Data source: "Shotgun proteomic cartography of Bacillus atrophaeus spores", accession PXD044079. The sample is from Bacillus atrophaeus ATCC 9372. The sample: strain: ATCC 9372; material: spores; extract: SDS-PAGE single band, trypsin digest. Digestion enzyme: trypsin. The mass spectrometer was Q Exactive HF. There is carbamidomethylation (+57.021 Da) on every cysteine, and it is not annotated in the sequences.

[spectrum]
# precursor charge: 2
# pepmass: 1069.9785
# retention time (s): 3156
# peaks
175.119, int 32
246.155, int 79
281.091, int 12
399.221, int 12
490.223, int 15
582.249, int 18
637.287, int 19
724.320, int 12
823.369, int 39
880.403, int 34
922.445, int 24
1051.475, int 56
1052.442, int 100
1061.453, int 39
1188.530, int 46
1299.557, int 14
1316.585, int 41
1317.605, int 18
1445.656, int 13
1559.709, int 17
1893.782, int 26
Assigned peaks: 175.12: y1 +R, 246.16: y2 +A, 490.22: y4 +ED, 637.29: y5 +F, 922.45: y7 +VW, 1051.48: y8 +E, 1188.53: y9 +H, 880.40: y14(2+), 823.37: b7, 1316.59: b11, 1893.78: b15, 1299.56: b11-17, 1061.45: p-17(2+)
Sequence: YTDSNNKQHEVWFEDAR
Assignment confidence: 99%
Elemental formula: C93H131N27O32; Intensity explained: 70%; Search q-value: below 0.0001; Taxon: Bacillus atrophaeus; Order not fixed by the main ion series: Y1-D3, S4-K7, E14-D15